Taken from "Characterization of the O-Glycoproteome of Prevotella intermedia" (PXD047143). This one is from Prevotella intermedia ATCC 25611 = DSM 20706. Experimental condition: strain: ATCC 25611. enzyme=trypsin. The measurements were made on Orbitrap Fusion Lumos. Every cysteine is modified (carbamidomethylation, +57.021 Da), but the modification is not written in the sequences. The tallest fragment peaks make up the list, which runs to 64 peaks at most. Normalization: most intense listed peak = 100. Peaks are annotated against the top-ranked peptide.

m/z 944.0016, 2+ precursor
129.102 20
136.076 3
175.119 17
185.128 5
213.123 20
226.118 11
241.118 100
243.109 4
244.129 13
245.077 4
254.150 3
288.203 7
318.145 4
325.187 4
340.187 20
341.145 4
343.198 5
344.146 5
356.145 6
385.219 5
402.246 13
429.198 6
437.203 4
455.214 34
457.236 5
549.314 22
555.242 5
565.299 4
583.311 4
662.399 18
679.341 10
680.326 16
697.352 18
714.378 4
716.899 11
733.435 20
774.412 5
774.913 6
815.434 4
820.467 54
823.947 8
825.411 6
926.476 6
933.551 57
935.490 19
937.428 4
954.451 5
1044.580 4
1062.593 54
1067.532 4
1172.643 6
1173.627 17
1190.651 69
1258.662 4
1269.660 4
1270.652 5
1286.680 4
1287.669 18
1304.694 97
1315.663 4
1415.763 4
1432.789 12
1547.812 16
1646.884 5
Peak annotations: y1+ (175.119), y2+ (288.203), y3+ (402.246), y4+ (549.314), y5+ (662.399), y6+ (733.435), y7+ (820.467), y8+ (933.551), y9+ (1062.593), y10+ (1190.651), y11+ (1304.694), y12+ (1432.789), y12++ (716.899), y13+ (1547.812), y13++ (774.412), y14+ (1646.884), y14++ (823.947), b2+ (241.118), b3+ (340.187), b4+ (455.214), b5+ (583.311), b6+ (697.352), b7+ (825.411), b8+ (954.451), b9+ (1067.532), y3-NH3+ (385.219), y9-H2O+ (1044.580), y10-H2O+ (1172.643), y10-NH3+ (1173.627), y11-H2O+ (1286.680), y11-NH3+ (1287.669), y12-NH3+ (1415.763), y14-NH3++ (815.434), b4-H2O+ (437.203), b5-H2O+ (565.299), b6-H2O+ (679.341), b6-NH3+ (680.326), b8-NH3+ (937.428), a2+ (213.123), precursor-NH3++ (935.490), internal-AL (185.128), internal-NQ (243.109), internal-DK (244.129), internal-VDK (343.198), y13++ iso1 (774.913)
Best candidate: (+26)-VDVDKNQELSALFNIR (high)
Monoisotopic mass: 1885.9898 Da
Precursor mass error: -0.6 ppm
Cleavages seen: 14 of 15
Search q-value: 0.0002
From protein: Thioredoxin (trxA, A0A2G8I7N2)
Residues: 110-125
Species: Prevotella intermedia
Measured neutral mass: 1885.989 Da